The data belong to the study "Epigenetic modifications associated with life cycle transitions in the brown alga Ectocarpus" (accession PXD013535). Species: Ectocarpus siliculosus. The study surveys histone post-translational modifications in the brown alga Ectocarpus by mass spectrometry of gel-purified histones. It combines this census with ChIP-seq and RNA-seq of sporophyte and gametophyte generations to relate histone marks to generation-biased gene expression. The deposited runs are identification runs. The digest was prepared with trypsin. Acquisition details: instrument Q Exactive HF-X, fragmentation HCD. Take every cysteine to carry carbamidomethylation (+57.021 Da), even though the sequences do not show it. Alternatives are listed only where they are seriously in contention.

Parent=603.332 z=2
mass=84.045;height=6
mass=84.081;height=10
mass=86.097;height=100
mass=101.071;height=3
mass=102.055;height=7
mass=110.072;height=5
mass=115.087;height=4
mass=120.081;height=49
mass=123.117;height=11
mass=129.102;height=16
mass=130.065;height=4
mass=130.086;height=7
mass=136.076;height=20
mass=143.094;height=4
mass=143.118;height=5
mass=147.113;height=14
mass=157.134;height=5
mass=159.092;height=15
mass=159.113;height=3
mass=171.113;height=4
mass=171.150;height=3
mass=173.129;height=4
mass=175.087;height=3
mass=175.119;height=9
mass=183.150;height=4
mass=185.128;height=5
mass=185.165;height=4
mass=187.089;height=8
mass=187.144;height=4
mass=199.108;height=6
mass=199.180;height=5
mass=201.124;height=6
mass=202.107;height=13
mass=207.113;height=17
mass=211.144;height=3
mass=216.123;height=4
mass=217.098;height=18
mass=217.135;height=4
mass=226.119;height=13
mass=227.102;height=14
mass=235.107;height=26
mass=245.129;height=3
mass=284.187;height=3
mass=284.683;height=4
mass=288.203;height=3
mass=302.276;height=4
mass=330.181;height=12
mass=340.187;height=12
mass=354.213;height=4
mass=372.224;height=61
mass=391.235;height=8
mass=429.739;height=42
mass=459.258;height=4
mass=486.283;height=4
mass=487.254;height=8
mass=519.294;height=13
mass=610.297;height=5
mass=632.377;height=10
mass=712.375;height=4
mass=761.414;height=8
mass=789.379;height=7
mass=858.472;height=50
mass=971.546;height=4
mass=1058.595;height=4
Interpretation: FSLPELFPQK (99%)
PTMs: none | Formula: C59H88N12O15 | Explained intensity: 75% | Cleavages seen: 8 of 9 | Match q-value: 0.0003 | Source protein: Eukaryotic initiation factor 4G (EIF4G2, D7G664) | Location: 383-392 | Species: Ectocarpus siliculosus | Residues the ladder does not order: P8-Q9
Peak labels: 147.113 is y1, 372.224 is y3, 519.294 is y4, 632.377 is y5, 761.414 is y6, 858.472 is y7, 429.739 is y7²⁺, 486.283 is y8²⁺, 1058.595 is y9, 235.107 is b2, 129.102 is y1-H2O, 130.086 is y1-NH3, 354.213 is y3-H2O, 217.098 is b2-H2O, 330.181 is b3-H2O, 207.113 is a2, 173.129 is int(SL-CO), 183.150 is int(LP-CO), 199.108 is int(PE-CO), 201.124 is int(SL), 211.144 is int(LP), 217.135 is int(FP-CO), 226.119 is int(PQ), 227.102 is int(PE), 245.129 is int(FP), 340.187 is int(LPE), 487.254 is int(PELF), 84.045 is Imm-E-H2O, 84.081 is Imm-K-NH3, 86.097 is Imm-L/I, 101.071 is Imm-Q, 102.055 is Imm-E, 120.081 is Imm-F